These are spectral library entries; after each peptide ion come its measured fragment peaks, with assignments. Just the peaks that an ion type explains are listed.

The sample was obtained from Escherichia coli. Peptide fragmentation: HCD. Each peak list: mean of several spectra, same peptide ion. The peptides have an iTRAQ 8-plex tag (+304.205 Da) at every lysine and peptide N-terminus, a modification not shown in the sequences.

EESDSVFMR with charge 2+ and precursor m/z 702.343
102.056:100 <Imm-E>
104.053:129 <Imm-M>
158.093:186 <y1-17>
175.120:1000 <y1>
289.134:187 <y2-17>
305.210:233 <cleaved tag>
434.254:383 <b1>
436.203:183 <y3-17>
453.228:107 <y3>
563.298:127 <b2>
639.331:671 <y5>
693.340:91 <p-18^2+>
765.356:271 <b4>
834.382:106 <b5-18>
841.388:181 <y7>
852.386:203 <b5>
951.456:189 <b6>
970.430:301 <y8>
Reliability: high, 99%

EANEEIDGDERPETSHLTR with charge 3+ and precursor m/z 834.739
102.055:241 <Imm-E>
110.072:653 <Imm-H>
175.119:1000 <y1>
276.167:129 <y2>
305.210:383 <cleaved tag>
406.258:138 <a1>
434.253:914 <b1>
505.287:139 <b2>
526.313:192 <y4>
548.798:366 <y9^2+>
604.312:156 <y10-18^2+>
699.343:864 <y12^2+>
714.382:242 <y6>
748.370:204 <b4>
828.729:133 <p-18^3+>
877.425:295 <b5>
940.485:663 <y8>
990.486:157 <b6>
1034.975:186 <y18^2+>
1035.487:290 <y18^2+ M+1>
1105.534:467 <b7>
1277.575:302 <b9>
1278.563:183 <b9 M+1>
Reliability: high, 99%

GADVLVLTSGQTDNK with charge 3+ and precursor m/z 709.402
101.071:87 <Imm-Q>
145.061:52 <internal-SG>
171.077:98 <internal-TS-18>
185.165:52 <internal-VL-28>
186.088:61 <internal-GQ>
189.087:69 <internal-TS>
197.129:63 <internal-LT-18>
213.160:49 <internal-VL>
215.139:63 <internal-LT>
273.120:47 <internal-SGQ>
305.211:126 <cleaved tag>
362.233:51 <b1>
374.168:34 <internal-TSGQ>
433.270:95 <b2>
446.245:36 <y5-18^2+>
451.317:200 <y1>
548.296:549 <b3>
565.360:253 <y2>
619.372:47 <a4>
647.366:787 <b4>
680.388:162 <y3>
732.455:56 <a5>
760.450:1000 <b5>
781.435:207 <y4>
831.521:43 <a6>
859.518:622 <b6>
892.468:32 <y5-17>
909.495:38 <y5>
949.495:32 <y6-17>
966.516:131 <y6>
972.604:118 <b7>
1036.528:35 <y7-17>
1053.546:107 <y7>
1154.598:81 <y8>
Reliability: high, 99%